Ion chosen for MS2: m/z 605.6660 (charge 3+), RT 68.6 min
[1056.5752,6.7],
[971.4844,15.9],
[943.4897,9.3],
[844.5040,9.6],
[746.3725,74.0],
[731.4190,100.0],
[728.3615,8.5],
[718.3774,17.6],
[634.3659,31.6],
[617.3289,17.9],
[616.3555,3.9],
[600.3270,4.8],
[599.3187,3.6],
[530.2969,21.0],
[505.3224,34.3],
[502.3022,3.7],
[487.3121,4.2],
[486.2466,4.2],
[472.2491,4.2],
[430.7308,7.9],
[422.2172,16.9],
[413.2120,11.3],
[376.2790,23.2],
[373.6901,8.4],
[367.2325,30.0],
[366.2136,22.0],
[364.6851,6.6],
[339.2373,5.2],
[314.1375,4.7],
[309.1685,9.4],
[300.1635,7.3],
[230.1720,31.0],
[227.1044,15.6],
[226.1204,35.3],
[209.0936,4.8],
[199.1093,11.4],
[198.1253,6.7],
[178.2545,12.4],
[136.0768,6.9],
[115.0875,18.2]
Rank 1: (tmt)-HYSEPQLPEEK(tmt)
ID confidence: very strong
PTMs: a TMT 6/10/11-plex tag on the N-terminus and a TMT 6/10/11-plex tag on K11 | Error: +8.0 ppm | Intensity explained: 92% | Protein: NMT1/THI5 like domain protein (Dhaf_2659, B8FW73) | Protein's organism: Desulfitobacterium hafniense | Precursor neutral mass: 1813.976 Da | Peptide ends: one end was not made by the enzyme
Peak labels:
[1056.5752,6.7] = unknown,
[971.4844,15.9] = b6,
[943.4897,9.3] = a6,
[844.5040,9.6] = y5,
[746.3725,74.0] = b4,
[731.4190,100.0] = y4,
[728.3615,8.5] = b4-H2O,
[718.3774,17.6] = a4,
[634.3659,31.6] = y3,
[617.3289,17.9] = b3,
[616.3555,3.9] = y3-H2O,
[600.3270,4.8] = unknown,
[599.3187,3.6] = b3-H2O,
[530.2969,21.0] = b2,
[505.3224,34.3] = y2,
[502.3022,3.7] = a2,
[487.3121,4.2] = y2-H2O,
[486.2466,4.2] = b6²⁺,
[472.2491,4.2] = unknown,
[430.7308,7.9] = unknown,
[422.2172,16.9] = b5²⁺,
[413.2120,11.3] = b5-H2O²⁺,
[376.2790,23.2] = y1,
[373.6901,8.4] = b4²⁺,
[367.2325,30.0] = b1,
[366.2136,22.0] = y4²⁺,
[364.6851,6.6] = b4-H2O²⁺,
[339.2373,5.2] = a1,
[314.1375,4.7] = internal-SEP,
[309.1685,9.4] = b3²⁺,
[300.1635,7.3] = b3-H2O²⁺,
[230.1720,31.0] = cleaved tag,
[227.1044,15.6] = internal-EP,
[226.1204,35.3] = internal-PQ,
[209.0936,4.8] = internal-EP-H2O,
[199.1093,11.4] = internal-EP-CO,
[198.1253,6.7] = internal-PQ-CO,
[178.2545,12.4] = unknown,
[136.0768,6.9] = Imm-Y,
[115.0875,18.2] = unknown

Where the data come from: Biological source: Desulfitobacterium hafniense DCB-2. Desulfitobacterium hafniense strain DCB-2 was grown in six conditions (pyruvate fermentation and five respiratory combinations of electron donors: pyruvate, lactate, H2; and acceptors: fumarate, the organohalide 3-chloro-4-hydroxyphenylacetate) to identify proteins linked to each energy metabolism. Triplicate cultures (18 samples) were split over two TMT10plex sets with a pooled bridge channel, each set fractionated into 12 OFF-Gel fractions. Sample conditions: strain: DCB-2; material: cells; extract: OFF-Gel peptide fraction; fraction: 03. enzyme=trypsin. Fragmentation by HCD; spectra measured on Orbitrap Fusion Lumos.